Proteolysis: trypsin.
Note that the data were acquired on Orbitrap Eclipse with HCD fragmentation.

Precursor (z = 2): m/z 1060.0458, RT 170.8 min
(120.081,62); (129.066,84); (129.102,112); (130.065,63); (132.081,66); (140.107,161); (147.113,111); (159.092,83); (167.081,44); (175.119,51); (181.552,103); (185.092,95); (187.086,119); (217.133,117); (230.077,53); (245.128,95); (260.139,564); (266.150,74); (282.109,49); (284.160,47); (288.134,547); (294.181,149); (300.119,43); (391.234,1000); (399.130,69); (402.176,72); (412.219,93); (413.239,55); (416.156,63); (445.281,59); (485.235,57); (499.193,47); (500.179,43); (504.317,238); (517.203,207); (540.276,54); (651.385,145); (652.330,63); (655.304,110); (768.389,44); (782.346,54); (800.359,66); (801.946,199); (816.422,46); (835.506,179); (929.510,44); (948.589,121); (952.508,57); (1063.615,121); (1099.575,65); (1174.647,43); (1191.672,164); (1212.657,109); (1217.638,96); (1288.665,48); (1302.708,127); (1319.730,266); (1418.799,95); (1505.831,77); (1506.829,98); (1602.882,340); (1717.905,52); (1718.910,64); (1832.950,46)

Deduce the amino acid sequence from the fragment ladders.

The precursor is at m/z 1060.0458, its charge is 2+, and its neutral mass is 2118.077 Da.

For the y series, read from the C-terminus and start from water plus a proton (19.018):
y1 147.113: +128.095 = K
y2 294.181: +147.068 = F
y3 391.234: +97.053 = P
y4 504.317: +113.083 = L/I
y5 651.385: +147.068 = F
y(n) 835.506: +184.121 = maybe A + L/I; order not shown
y(n) 948.589: +113.083 = L/I
y(n) 1063.615: +115.026 = D
y(n) 1191.672: +128.057 = Q
y(n) 1319.730: +128.058 = Q
y(n) 1418.799: +99.069 = V
y(n) 1505.831: +87.032 = S
y(n) 1602.882: +97.051 = P
y(n) 1717.905: +115.023 = D
Beyond the last y ion, up to the whole peptide (MH+): 401.18 = a gap of unknown composition

Beginning at a proton (1.007), read the b ions from the N-terminus:
b2 288.134: +287.127 = maybe M + R, or T + W; order not shown
b3 402.176: +114.042 = N
b4 517.203: +115.027 = D
b(n) 800.359: +283.156 = a gap of unknown composition

Sequence with mass gaps: [287.127]NDPSVQQDL[184.121]FLPFK. L stands for leucine or isoleucine, which have the same mass.

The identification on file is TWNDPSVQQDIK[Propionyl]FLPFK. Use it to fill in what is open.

The gap of 287.127 is TW, calculated 287.127.
The gap of 184.121 is K[Propionyl], calculated 184.121.
Total: 2118.079 Da calculated, 2118.077 Da from the precursor.

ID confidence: very likely
Peaks accounted for: immonium F 120.081 | y1-H2O 129.102 | y1 147.113 | immonium W 159.092 | internal-PS-H2O 167.081 | internal-PS 185.092 | internal-PF-CO 217.133 | internal-ND 230.077 | internal-PF 245.128 | a2 260.139 | internal-PSV-H2O 266.150 | internal-DPS-H2O 282.109 | internal-PSV 284.160 | b2 288.134 | y2 294.181 | internal-DPS 300.119 | y3 391.234 | b3 402.176 | internal-PSVQ 412.219 | internal-DIK[Propionyl] 413.239 | internal-WND 416.156 | internal-IK[Propionyl]F 445.281 | internal-QQDI 485.235 | b4-H2O 499.193 | b4-NH3 500.179 | y4 504.317 | b4 517.203 | internal-PSVQQ 540.276 | y5 651.385 | internal-PSVQQD 655.304 | b7-H2O 782.346 | b7 800.359 | y13²⁺ 801.946 | y6 835.506 | y7 948.589 | y8 1063.615 | y9-NH3 1174.647 | y9 1191.672 | y10-NH3 1302.708 | y10 1319.730 | y11 1418.799 | y12 1505.831 | y12 isotope 1506.829 | y13 1602.882 | y14 1717.905 | y14 isotope 1718.910